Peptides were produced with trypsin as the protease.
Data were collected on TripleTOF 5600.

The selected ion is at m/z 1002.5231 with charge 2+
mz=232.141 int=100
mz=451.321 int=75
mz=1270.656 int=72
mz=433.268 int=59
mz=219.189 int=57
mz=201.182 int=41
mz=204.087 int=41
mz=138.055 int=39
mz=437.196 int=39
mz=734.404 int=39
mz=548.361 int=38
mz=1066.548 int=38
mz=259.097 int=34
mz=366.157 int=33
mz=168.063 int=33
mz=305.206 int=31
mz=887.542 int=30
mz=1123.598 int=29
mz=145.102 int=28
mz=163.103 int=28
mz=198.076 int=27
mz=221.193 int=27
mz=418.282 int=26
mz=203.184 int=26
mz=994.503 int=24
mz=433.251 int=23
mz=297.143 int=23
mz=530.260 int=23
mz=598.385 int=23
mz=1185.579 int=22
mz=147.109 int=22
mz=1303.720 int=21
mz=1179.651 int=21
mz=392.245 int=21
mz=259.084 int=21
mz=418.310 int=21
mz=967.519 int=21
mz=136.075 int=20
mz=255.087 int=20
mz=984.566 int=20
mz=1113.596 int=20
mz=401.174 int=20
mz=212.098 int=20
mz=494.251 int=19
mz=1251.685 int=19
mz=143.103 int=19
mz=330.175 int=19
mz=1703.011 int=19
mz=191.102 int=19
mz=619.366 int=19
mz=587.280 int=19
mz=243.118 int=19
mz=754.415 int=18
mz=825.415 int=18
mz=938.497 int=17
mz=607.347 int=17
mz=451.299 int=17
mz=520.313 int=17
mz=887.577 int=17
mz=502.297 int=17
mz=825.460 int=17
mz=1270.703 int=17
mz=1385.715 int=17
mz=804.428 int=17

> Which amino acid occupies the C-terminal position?
It is arginine (R).

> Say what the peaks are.
232.141 y2
825.415 y7
938.497 y8
1123.598 y10
1270.656 y11
433.268 b1
520.313 b2
619.366 b3
734.404 b4
1066.548 b7
1179.651 b8
502.297 b2-H2O

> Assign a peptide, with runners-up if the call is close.
(itraq8)-QSVDFNAIAFLFDGR, 99%

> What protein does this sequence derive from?
Ubiquitin-like domain-containing protein (Ahy_A07g031648, A0A445C4N3), residues 48 to 62 (shared; other genes: 2).